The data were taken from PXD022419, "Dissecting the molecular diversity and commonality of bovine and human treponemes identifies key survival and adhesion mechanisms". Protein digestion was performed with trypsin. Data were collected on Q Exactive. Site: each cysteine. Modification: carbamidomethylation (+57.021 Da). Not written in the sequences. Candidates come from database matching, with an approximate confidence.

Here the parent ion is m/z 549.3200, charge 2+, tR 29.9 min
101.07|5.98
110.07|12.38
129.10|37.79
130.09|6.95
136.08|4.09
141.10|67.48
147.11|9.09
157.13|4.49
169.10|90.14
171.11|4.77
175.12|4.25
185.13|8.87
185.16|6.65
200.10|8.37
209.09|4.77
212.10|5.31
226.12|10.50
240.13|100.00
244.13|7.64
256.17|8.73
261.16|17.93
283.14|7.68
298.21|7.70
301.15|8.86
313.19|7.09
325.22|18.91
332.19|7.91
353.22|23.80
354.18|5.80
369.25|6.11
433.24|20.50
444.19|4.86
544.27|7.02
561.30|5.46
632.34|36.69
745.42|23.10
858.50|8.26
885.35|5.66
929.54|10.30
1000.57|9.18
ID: APALLEEAKR
Posterior probability: 90%
Lower-ranked matches: PAALIAQTANK (5%)
Chemical formula: C48H84N14O15; Precursor error: +1.3 ppm; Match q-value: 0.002; Observed mass: 1096.625 Da; Specificity: one end was not made by the enzyme
Fragment annotation under the best match: 175.12 is y1, 632.34 is y5, 745.42 is y6, 858.50 is y7, 929.54 is y8, 169.10 is b2, 240.13 is b3, 353.22 is b4, 141.10 is a2, 325.22 is a4, 157.13 is internal AL-CO, 185.13 is internal AL, 298.21 is internal ALL